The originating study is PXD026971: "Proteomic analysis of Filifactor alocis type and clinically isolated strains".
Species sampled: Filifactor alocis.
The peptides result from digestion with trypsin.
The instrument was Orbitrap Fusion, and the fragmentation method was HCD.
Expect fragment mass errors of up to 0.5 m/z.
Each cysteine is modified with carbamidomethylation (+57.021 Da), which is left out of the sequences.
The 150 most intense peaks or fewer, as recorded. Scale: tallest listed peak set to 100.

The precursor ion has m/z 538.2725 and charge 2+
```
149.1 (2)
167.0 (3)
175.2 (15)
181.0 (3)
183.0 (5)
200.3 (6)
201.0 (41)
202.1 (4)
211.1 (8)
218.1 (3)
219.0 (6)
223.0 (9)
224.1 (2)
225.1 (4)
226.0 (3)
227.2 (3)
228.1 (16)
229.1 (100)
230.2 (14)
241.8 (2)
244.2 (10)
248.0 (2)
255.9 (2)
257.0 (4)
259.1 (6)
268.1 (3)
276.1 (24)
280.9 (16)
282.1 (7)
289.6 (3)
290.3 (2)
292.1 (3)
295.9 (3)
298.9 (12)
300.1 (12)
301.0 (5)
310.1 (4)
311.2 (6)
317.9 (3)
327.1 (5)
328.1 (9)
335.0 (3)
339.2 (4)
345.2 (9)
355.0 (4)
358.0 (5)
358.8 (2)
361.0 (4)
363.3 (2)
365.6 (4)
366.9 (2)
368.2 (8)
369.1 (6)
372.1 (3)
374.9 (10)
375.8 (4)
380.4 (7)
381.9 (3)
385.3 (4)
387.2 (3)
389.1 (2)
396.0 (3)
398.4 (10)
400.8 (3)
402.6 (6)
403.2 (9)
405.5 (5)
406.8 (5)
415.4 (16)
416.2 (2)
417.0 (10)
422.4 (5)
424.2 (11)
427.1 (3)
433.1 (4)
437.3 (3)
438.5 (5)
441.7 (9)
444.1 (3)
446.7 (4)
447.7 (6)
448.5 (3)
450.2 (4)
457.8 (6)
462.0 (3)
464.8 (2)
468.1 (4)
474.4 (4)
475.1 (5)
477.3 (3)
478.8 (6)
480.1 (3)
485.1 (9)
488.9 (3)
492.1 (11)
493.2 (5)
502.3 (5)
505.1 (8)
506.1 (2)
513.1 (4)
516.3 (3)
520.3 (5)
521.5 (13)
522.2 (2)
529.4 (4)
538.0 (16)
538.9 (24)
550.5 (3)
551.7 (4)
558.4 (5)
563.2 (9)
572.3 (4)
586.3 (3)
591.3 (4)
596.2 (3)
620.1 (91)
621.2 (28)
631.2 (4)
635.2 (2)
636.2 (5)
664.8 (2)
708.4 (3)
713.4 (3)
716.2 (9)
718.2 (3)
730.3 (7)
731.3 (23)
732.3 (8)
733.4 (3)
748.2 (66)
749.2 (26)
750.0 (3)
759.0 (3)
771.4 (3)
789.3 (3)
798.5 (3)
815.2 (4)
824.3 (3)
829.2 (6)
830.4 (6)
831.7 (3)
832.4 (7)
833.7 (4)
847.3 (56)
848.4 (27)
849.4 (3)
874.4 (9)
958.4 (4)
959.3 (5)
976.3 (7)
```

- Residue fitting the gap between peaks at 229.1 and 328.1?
  Observed difference: 99.0. Matching residue: valine (V). Residue mass: 99.1.

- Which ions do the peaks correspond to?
  y1 +R (175.2), y2 +T (276.1), y4 +SE (492.1), y5 +A (563.2), y6 +G (620.1), y7 +Q (748.2), y7++ (374.9), y8 +V (847.3), y8++ (424.2), b2 +VE (229.1), b3 +V (328.1), y7-NH3 (731.3), b2-H2O (211.1), b3-H2O (310.1), a2 (201.0), a3 (300.1), y6 13C (621.2), y7-NH3 13C (732.3), y7 13C (749.2), y8 13C (848.4)

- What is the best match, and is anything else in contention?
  {"VEVQGASETR": "99%"}

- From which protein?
  SLH domain-containing protein (HMPREF0389_01571, D6GTY1), residues 332 to 341.

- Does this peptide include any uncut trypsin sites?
  No, none.

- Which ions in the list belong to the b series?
  b2 and b3.

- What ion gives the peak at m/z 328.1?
  Assignment for m/z 328.1: b3, i.e. the first 3 residues (VEV), charge 1+.